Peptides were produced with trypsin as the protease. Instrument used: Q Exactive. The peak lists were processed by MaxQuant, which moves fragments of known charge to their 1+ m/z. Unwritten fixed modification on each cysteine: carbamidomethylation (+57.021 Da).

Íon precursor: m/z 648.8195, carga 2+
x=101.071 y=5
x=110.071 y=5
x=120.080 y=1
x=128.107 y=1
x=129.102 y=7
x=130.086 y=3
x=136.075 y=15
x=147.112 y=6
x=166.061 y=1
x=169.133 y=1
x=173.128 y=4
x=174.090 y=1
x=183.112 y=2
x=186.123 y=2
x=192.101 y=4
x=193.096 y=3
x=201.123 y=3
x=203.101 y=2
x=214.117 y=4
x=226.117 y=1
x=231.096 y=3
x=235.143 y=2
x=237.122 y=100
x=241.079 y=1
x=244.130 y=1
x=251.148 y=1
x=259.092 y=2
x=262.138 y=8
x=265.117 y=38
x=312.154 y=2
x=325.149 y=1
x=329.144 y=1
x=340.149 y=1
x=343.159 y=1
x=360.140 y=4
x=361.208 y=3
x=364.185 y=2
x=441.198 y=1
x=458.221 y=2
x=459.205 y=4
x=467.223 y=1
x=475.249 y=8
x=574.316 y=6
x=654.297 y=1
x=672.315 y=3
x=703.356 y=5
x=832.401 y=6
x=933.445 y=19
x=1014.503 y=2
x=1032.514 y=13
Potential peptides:
1) TYVTEEVNVDK 0.99
PTMs: none
Calculated mass: 1295.6245 Da
Precursor mass error: -0.0 ppm
Backbone bonds with an ion: 9 of 10
Neutral mass: 1295.624 Da
Cleavage: one end was not made by the enzyme
Fragment assignments: 129.102 y1-18, 130.086 y1-17, 136.075 Y immonium, 147.112 y1, 173.128 int VT-28, 183.112 int VT-18, 186.123 int VN-28, 201.123 int VT, 203.101 int TE-28, 214.117 int VN, 231.096 int TE, 237.122 a2, 241.079 int EE-18, 244.130 y2-18, 259.092 int EE, 262.138 y2, 265.117 b2, 325.149 int EVN-18, 329.144 int NVD, 343.159 int EVN, 360.140 int TEE, 361.208 y3, 364.185 b3, 458.221 y4-17, 459.205 int VTEE, 467.223 y8^2+, 475.249 y4, 574.316 y5, 703.356 y6, 832.401 y7, 933.445 y8, 1014.503 y9-18, 1032.514 y9